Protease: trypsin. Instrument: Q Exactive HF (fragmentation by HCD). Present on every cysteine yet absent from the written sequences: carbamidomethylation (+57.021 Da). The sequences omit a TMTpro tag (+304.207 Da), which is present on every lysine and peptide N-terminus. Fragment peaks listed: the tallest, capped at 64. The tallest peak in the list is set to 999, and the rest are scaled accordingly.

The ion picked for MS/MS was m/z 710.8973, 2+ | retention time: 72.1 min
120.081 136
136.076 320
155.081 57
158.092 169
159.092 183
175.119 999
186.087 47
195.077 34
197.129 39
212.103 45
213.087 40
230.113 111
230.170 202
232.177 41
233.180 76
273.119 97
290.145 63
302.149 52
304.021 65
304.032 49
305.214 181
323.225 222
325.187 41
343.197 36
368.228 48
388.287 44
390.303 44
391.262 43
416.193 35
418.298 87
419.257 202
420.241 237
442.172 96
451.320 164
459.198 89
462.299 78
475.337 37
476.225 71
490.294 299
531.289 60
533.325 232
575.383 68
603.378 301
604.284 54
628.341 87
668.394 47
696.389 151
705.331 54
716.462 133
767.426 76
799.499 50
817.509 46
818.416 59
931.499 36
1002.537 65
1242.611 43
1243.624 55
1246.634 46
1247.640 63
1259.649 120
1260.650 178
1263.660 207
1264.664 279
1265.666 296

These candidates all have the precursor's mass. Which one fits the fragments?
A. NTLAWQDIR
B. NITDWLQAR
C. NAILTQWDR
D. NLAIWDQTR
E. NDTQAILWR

C
In terms of matched b and y ions, the counts are 4 for A, 3 for B, 13 for C, 7 for D and 3 for E.

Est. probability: 99%
Fragment matches: 175.119 = y1 | 290.145 = y2 | 476.225 = y3 | 604.284 = y4 | 705.331 = y5 | 818.416 = y6 | 931.499 = y7 | 1002.537 = y8 | 419.257 = b1 | 490.294 = b2 | 603.378 = b3 | 716.462 = b4 | 817.509 = b5 | 158.092 = y1-NH3 | 273.119 = y2-NH3 | 459.198 = y3-NH3 | 799.499 = b5-H2O | 391.262 = a1 | 462.299 = a2 | 575.383 = a3 | 212.103 = internal TQ-H2O | 230.113 = internal TQ | 325.187 = internal LTQ-H2O | 343.197 = internal LTQ | 416.193 = internal TQW | 159.092 = Imm-W | 305.214 = whole tag